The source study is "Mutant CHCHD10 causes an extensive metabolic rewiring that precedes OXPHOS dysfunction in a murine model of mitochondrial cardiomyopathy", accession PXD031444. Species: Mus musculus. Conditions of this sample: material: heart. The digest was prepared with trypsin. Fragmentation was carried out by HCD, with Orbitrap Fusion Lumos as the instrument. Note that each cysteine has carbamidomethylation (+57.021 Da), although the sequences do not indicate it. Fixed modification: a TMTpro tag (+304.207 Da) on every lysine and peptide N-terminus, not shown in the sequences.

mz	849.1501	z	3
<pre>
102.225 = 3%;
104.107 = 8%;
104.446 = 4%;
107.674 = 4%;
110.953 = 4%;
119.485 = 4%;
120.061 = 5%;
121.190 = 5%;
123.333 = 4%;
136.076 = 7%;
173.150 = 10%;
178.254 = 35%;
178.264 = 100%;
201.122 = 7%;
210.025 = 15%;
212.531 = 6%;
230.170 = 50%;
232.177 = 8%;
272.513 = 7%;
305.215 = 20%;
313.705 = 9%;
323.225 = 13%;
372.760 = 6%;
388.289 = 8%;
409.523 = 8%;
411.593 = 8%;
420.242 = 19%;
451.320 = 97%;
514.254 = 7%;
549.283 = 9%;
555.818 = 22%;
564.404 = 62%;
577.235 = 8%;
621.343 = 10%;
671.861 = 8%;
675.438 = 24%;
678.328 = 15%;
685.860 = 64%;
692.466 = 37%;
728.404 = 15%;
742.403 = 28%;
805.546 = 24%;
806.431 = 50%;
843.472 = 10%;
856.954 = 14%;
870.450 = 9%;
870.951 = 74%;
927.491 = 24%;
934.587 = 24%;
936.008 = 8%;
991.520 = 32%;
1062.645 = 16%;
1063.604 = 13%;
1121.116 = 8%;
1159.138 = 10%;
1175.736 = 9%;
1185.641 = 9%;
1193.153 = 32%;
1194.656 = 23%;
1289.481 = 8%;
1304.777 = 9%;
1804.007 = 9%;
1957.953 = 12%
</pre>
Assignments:
- 451.320: y1
- 870.951: b9++
- 685.860: b6++
- 564.404: y2
- 806.431: b8++
- 692.466: y3
- 991.520: b11++
- 742.403: b7++
- 805.546: y4
- 934.587: y5
- 675.438: y3-NH3
- 927.491: b10++
- 555.818: b4++
- 305.215: cleaved tag
- 420.242: b1
- 1062.645: y6
- 678.328: b3
- 1063.604: y12++
- 843.472: precursor-NH3+++
- 621.343: b5++
- 549.283: b2
- 1175.736: y7
- 1304.777: y8
Sequence: DEEKMELQEIQLK
Confidence: uncertain
Lower-ranked matches: DEEKMEIQEIQLK [uncertain]